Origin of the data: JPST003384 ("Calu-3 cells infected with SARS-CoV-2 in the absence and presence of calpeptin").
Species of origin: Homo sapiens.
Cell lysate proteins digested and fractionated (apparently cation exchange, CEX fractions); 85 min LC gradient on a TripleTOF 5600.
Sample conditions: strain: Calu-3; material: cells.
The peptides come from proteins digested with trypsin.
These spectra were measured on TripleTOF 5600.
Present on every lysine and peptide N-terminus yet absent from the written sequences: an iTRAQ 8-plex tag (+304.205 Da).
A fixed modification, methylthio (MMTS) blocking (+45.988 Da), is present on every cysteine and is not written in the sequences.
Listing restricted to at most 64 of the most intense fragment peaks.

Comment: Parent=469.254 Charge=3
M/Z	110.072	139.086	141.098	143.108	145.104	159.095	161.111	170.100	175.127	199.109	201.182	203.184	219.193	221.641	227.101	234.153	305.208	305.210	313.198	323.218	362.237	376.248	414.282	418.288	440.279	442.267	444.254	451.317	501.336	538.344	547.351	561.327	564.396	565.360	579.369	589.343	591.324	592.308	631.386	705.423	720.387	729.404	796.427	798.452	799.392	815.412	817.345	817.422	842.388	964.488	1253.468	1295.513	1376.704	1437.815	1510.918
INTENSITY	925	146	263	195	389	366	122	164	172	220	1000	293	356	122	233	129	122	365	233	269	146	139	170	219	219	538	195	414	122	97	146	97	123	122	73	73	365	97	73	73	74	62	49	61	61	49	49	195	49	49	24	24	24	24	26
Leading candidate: HFPEFPATR, probability 0.90
Mods: only the fixed ones
Chemical formula: C59[13C]7H96N17[15N]O16
Explained intensity: 29%
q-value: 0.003
From protein: Coiled-coil domain-containing protein 50 (CCDC50, Q8IVM0)
Residues: 130-138
Taxon: Homo sapiens
Measured neutral mass: 1404.740 Da
Assigned peaks:
444.254 → y4
591.324 → y5
817.422 → y7
964.488 → y8
442.267 → b1
221.641 → b1^2+
589.343 → b2
414.282 → a1
110.072 → imm. H
305.210 → whole tag